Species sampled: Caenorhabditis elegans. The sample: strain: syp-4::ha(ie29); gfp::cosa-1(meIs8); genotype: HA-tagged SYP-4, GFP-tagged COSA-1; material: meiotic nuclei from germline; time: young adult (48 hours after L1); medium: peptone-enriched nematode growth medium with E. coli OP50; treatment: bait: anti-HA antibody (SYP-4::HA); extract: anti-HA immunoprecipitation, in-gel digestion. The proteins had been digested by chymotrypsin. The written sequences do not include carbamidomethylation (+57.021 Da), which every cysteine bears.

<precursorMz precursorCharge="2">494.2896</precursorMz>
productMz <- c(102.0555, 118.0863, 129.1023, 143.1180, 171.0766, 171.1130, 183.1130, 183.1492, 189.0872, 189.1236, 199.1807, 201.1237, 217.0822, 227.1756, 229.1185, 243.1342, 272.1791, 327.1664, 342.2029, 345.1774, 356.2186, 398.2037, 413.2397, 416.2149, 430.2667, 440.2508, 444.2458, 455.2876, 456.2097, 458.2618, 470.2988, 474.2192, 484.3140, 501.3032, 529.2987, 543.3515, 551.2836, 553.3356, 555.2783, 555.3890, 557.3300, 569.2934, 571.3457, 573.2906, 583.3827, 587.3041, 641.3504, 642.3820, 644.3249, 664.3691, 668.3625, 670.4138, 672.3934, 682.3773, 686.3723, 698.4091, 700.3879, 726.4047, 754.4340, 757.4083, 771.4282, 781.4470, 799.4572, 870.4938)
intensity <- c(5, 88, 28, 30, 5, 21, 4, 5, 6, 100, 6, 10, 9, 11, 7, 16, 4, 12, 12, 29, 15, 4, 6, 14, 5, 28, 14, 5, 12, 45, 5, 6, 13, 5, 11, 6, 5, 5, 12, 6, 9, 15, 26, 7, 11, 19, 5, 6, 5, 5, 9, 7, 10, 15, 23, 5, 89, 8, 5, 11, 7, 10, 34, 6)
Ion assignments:
y1: 118.0863
y2: 189.1236
b2: 217.0822
b3: 345.1774
b4: 458.2618
b5: 571.3457
b6: 700.3879
b7: 799.4572
b8: 870.4938
y2-H2O: 171.1130
b3-H2O: 327.1664
b4-H2O: 440.2508
b5-H2O: 553.3356
b6-H2O: 682.3773
b7-H2O: 781.4470
a2: 189.0872
a4: 430.2667
a5: 543.3515
a6: 672.3934
internal IL-CO: 199.1807
internal EV-CO: 201.1237
internal IL: 227.1756
internal EV: 229.1185
internal LE: 243.1342
internal LEV: 342.2029
internal ILE: 356.2186
internal LEVA: 413.2397
internal ILEV: 455.2876
internal DKIL: 470.2988
internal KILE: 484.3140
immonium E: 102.0555
Candidate: TDKILEVAV [99%]
Formula: C44H78N10O15; Calculated mass: 986.5648 Da; Error: -0.2 ppm; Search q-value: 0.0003; From protein: Nuclear pore complex protein npp-16 (npp-16, Q7K6X4); Organism: Caenorhabditis elegans; Neutral mass: 986.565 Da